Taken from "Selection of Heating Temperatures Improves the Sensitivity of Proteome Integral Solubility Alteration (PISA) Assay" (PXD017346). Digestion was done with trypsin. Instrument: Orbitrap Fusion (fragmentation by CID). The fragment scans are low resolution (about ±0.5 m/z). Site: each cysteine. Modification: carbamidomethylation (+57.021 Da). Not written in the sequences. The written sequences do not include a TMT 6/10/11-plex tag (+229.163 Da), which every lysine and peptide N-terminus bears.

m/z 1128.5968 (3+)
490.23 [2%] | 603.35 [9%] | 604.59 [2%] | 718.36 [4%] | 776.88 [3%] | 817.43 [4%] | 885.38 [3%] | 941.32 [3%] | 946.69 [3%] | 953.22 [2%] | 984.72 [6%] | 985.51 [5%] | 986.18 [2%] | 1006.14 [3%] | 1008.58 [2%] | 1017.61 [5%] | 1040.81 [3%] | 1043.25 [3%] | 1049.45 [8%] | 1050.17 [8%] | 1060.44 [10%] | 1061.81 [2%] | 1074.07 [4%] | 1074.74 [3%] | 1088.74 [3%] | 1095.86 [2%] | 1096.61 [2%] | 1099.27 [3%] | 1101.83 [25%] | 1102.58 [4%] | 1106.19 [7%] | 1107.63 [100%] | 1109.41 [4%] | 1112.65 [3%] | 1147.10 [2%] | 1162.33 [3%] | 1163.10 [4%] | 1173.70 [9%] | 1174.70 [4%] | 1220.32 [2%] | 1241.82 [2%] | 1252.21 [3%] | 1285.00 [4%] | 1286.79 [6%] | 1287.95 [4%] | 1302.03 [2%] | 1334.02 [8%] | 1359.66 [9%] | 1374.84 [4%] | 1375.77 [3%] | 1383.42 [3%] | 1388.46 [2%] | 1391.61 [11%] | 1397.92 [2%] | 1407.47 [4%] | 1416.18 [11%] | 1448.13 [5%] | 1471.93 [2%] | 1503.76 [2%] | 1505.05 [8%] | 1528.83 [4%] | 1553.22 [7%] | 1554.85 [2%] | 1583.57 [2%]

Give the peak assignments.
1391.61  b22(2+)
1060.44  y7
1173.70  y8
603.35  y3
1334.02  b21(2+)
1505.05  b24(2+)
1106.19  b17(2+)
1286.79  y9
984.72  b7
718.36  y4
1287.95  y9+i
1174.70  y8+i
1407.47  y22(2+)
1374.84  b10
817.43  y5
1112.65  b8
1375.77  b10+i
946.69  y6
490.23  y2
1471.93  y23(2+)
1503.76  b11

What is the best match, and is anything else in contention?
VLESINVQM(ox)DENTLHEILNEVDLNK
Confidence: very high, 99%
Alternatives: none close

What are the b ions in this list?
b7, b8, b10, b11, b17, b21, b22 and b24.